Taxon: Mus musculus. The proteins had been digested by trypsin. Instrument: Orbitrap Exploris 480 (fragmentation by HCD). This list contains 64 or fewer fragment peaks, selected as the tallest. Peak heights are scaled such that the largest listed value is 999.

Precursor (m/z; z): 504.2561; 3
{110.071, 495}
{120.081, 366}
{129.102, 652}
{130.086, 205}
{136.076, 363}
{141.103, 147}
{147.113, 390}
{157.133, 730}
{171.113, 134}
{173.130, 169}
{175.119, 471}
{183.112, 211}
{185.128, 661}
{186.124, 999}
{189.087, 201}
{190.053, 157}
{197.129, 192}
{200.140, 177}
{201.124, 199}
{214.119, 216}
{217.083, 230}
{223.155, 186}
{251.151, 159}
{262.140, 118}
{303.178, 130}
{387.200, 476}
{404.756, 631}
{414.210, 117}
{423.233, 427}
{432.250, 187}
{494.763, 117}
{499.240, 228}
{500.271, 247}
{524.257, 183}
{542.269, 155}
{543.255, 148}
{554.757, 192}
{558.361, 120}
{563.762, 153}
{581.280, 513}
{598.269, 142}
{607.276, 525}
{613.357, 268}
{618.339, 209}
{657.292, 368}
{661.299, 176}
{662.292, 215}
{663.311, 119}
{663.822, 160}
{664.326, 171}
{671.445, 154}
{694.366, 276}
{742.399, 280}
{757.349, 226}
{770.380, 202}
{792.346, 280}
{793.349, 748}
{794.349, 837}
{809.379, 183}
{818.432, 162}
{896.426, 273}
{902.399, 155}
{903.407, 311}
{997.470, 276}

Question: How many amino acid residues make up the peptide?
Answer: Residue count: 14.

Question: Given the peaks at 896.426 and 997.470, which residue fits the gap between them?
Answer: The spacing of 101.044 matches threonine (T), whose residue mass is 101.048.

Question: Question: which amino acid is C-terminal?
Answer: Arginine (R)

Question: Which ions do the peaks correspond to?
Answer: 175.119 y1 +R, 387.200 y3 +PD, 524.257 y4 +H, 581.280 y5 +G, 694.366 y6 +I, 896.426 y8 +SD, 997.470 y9 +T, 499.240 y9(2+), 563.762 y10(2+) +E, 607.276 y11(2+) +S, 663.822 y12(2+) +L, 185.128 b2 +LA, 554.757 y10-H2O(2+), 598.269 y11-H2O(2+), 157.133 a2, 110.071 Imm-H, 664.326 y12(2+) iso1

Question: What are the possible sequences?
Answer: LALSETSDIGHPDR (0.99)